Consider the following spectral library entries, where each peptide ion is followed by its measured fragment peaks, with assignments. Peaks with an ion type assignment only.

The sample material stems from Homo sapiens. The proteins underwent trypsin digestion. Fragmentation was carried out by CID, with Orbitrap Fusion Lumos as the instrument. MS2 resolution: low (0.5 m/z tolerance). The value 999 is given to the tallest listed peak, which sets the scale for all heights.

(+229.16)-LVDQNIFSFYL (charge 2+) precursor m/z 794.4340
295.2 357 y(2)
657.5 215 a(4)
676.3 371 y(5)
685.4 175 b(4)
686.3 93 b(4) 13C
782.5 324 b(5)-NH3
785.5 393 precursor-H2O(2+)
912.5 763 b(6)
1059.6 437 b(7)
1128.7 348 b(8)-H2O
1146.7 354 b(8)
1293.7 999 b(9)
Conf.: 0.98

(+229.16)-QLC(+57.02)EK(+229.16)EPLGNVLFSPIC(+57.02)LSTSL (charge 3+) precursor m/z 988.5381
559.5 50 b(5)(2+)
623.9 109 b(6)(2+)
680.4 75 y(6)
681.4 23 y(6) 13C
729.0 85 b(8)(2+)
757.4 25 b(9)(2+)
760.5 20 b(4)
814.7 296 b(10)(2+)
864.0 554 b(11)(2+)
890.5 248 y(8)
891.5 110 y(8) 13C
920.5 483 b(12)(2+)
977.4 516 y(9)
978.6 172 y(9) 13C
994.0 268 b(13)(2+)
1028.8 103 b(14)-H2O(2+)
1037.8 999 b(14)(2+)
1124.6 128 y(10)
1125.6 75 y(10) 13C
1142.9 540 b(16)(2+)
1223.0 153 b(17)(2+)
1237.6 160 y(11)
1238.7 109 y(11) 13C
1246.7 31 b(6)
1279.5 338 b(18)(2+)
1323.0 120 b(19)(2+)
1373.5 33 b(20)(2+)
1507.8 14 y(14)
Conf.: 0.99

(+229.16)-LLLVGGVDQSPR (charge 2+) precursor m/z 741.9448
315.4 62 a(1)
343.3 203 b(1)
359.3 50 y(3)
456.3 301 b(2)
469.2 138 y(4)-H2O
487.3 791 y(4)
541.5 56 a(3)
569.4 379 b(3)
668.6 432 b(4)
733.1 500 precursor-H2O(2+)
758.4 93 y(7)
782.6 52 b(6)
815.4 400 y(8)
881.6 89 b(7)
914.5 422 y(9)
996.6 999 b(8)
1027.6 328 y(10)
1124.7 62 b(9)
1125.5 48 b(9) 13C
1140.7 349 y(11)
1211.7 105 b(10)
Conf.: 0.99

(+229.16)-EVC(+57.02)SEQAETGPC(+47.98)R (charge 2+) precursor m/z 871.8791
326.1 68 y(2)
331.2 27 a(1)
359.3 139 b(1)
423.2 272 y(3)
455.3 28 y(8)(2+)
458.3 182 b(2)
480.3 438 y(4)
581.3 704 y(5)
582.2 43 y(5) 13C
618.4 132 b(3)
692.3 142 y(6)-H2O
705.4 98 b(4)
710.3 52 y(6)
763.3 76 y(7)-H2O
781.4 290 y(7)
782.5 71 y(7) 13C
834.5 258 b(5)
835.5 28 b(5) 13C
862.9 433 precursor-H2O(2+)
909.4 133 y(8)
962.5 413 b(6)
1020.4 78 y(9)-H2O
1033.5 320 b(7)
1034.5 48 b(7) 13C
1038.4 41 y(9)
1107.5 33 y(10)-H2O
1108.3 22 y(10)-H2O 13C
1125.5 154 y(10)
1144.5 25 b(8)-H2O
1162.6 999 b(8)
1163.6 80 b(8) 13C
1245.7 78 b(9)-H2O
1263.6 637 b(9)
1267.5 37 y(11)-H2O
1285.4 178 y(11)
1320.7 231 b(10)
1321.8 24 b(10) 13C
1384.5 141 y(12)
1568.7 42 b(12)
Conf.: 0.90

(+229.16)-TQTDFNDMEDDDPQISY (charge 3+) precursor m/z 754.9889
269.2 164 y(2)
526.3 187 b(7)(2+)
560.3 41 b(3)
591.8 100 b(8)(2+)
607.3 101 y(5)
608.4 23 y(5) 13C
656.4 170 b(9)(2+)
675.4 51 b(4)
676.6 18 b(4) 13C
714.1 42 b(10)(2+)
722.4 88 y(6)
723.5 27 y(6) 13C
771.5 81 b(11)(2+)
822.4 99 b(5)
823.5 19 b(5) 13C
837.4 28 y(7)
936.5 43 b(6)
937.5 28 b(6) 13C
941.7 152 b(14)(2+)
952.3 132 y(8)
953.5 71 y(8) 13C
989.2 92 b(15)-H2O(2+)
998.3 999 b(15)(2+)
1033.5 22 b(7)-H2O
1041.7 250 b(16)(2+)
1051.6 141 b(7)
1052.6 72 b(7) 13C
1081.5 79 y(9)
1082.5 54 y(9) 13C
1182.6 29 b(8)
1212.5 12 y(10)
1656.6 53 b(12)
1657.7 33 b(12) 13C
Conf.: 0.99